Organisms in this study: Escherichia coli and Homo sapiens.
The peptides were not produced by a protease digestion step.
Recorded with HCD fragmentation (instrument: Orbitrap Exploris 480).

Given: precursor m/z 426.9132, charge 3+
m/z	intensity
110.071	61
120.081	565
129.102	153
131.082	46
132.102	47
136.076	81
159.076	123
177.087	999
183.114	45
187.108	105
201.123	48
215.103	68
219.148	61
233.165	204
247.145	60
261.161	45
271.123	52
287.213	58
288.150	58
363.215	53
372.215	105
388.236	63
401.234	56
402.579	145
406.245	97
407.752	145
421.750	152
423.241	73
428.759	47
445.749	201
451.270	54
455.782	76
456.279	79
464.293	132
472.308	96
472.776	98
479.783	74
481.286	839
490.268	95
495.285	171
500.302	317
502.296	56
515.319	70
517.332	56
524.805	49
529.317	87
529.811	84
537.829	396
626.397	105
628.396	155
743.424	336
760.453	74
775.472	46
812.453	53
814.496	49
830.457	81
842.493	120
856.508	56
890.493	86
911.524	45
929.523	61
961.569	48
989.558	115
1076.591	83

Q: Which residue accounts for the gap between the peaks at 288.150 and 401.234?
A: The residue mass of leucine or isoleucine (L/I) is 113.084, which matches the gap of 113.084.

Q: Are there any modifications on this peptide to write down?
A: Nope.

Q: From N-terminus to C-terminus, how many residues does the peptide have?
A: The peptide is 11 residues long.

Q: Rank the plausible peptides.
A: MRLVKDVFISA - 0.99

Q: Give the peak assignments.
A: 177.09 -> y2 | 288.15 -> b2 | 401.23 -> b3 | 201.12 -> b3 2+ | 500.30 -> b4 | 628.40 -> b5 | 743.42 -> b6 | 372.22 -> b6 2+ | 842.49 -> b7 | 421.75 -> b7 2+ | 989.56 -> b8 | 495.29 -> b8 2+ | 159.08 -> y2-H2O | 271.12 -> b2-NH3 | 363.22 -> b6-H2O 2+ | 472.31 -> a4 | 814.50 -> a7 | 961.57 -> a8 | 187.11 -> int. DV-CO | 215.10 -> int. DV | 219.15 -> int. VF-CO | 233.17 -> int. FI-CO | 247.15 -> int. VF | 261.16 -> int. FI | 456.28 -> int. LVKD | 490.27 -> int. KDVF | 120.08 -> F immonium

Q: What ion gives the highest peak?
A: At m/z 177.087: y2, corresponding to the last 2 residues (SA), charge 1+.

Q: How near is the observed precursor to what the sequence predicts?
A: That is an error of +0.9 ppm, since the calculated m/z is 426.9128.